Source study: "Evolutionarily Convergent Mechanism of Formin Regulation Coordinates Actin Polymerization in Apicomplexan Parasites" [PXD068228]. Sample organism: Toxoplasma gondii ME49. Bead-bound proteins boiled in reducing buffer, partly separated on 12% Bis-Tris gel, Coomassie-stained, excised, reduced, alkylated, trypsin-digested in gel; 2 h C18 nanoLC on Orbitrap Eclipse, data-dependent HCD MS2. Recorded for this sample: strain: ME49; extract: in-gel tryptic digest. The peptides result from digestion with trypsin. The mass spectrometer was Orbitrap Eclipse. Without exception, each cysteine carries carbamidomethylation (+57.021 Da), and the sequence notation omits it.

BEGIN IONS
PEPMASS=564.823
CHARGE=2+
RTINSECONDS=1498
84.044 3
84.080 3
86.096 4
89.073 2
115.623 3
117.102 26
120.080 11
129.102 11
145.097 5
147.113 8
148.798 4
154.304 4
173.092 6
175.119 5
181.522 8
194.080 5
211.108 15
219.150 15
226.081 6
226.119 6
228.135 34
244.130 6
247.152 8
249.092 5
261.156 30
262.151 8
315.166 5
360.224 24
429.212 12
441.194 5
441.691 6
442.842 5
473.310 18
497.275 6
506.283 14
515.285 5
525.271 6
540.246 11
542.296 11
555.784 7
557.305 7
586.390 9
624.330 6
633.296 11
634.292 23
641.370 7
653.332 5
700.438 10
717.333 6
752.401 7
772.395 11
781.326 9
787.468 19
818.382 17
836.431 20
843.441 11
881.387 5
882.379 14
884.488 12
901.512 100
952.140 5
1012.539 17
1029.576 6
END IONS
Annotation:
84.044: Q-17 immonium
84.080: K-17 immonium
86.096: L/I immonium
129.102: y1-18
147.113: y1
211.108: b2-17
228.135: b2
244.130: y2-17
261.156: y2
315.166: int SNL
360.224: y3
429.212: b4
473.310: y4
506.283: y9-18^2+
515.285: y9^2+
586.390: y5
700.438: y6
752.401: b7-17
787.468: y7
884.488: y8-17
901.512: y8
1012.539: y9-17
1029.576: y9
First choice: VQNSNLLVNK
ID confidence: 0.99
PTMs: none; Formula: C48H85N15O16; Calculated mass: 1127.6299 Da; Protein: AP2 domain transcription factor AP2XI-5 (AP2XI5, A0A125YFX0); Position in protein: 826-835; Precursor neutral mass: 1127.631 Da